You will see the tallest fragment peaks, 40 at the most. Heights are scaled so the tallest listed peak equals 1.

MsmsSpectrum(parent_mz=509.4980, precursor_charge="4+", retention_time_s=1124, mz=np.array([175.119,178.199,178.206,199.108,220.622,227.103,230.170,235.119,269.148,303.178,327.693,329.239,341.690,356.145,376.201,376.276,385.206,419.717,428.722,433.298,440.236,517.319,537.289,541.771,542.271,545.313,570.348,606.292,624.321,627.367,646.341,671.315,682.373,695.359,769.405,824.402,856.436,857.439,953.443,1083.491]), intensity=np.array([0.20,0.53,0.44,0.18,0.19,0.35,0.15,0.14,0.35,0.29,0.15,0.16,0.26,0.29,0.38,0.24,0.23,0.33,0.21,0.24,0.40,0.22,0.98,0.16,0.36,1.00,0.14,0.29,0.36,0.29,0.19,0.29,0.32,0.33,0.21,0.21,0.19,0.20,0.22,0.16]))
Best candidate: (tmt)-VSEHSSPEEEASPHQR (very strong)
Modified residues: a TMT 6/10/11-plex tag on the N-terminus
Monoisotopic mass: 2033.9606 Da
Error: +1.2 ppm
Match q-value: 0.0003
Protein: Protein phosphatase 1 regulatory subunit 1B (Ppp1r1b, Q60829)
Residues: 41-56
Observed mass: 2033.963 Da
Order taken from the database: S2-E3, P7-E8
Peak assignments:
175.119  y1
199.108  int(PE-CO)
220.622  y3++
227.103  int(PE)
230.170  whole tag
235.119  int(PH)
269.148  y4++
303.178  y2
329.239  b1
341.690  b4++
356.145  int(PEE)
376.201  b5-H2O++
385.206  b5++
419.717  b6-H2O++
428.722  b6++
440.236  y3
517.319  a3
537.289  y4
541.771  b8++
545.313  b3
606.292  b9++
624.321  y5
682.373  b4
695.359  y6
769.405  b5
824.402  y7
856.436  b6
857.439  b6 13C
953.443  y8

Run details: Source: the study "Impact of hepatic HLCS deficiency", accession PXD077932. Sample organism: Mus musculus. The sample: run type: fraction series; material: liver; genotype: Hlcs floxed; time: 24 h fasted; tmt mix: eGFP-injected control and iCre-injected Hlcs liver knockout; fraction: 17. Proteins were digested with trypsin. The measurements used Orbitrap Fusion Lumos as the mass spectrometer and HCD for fragmentation.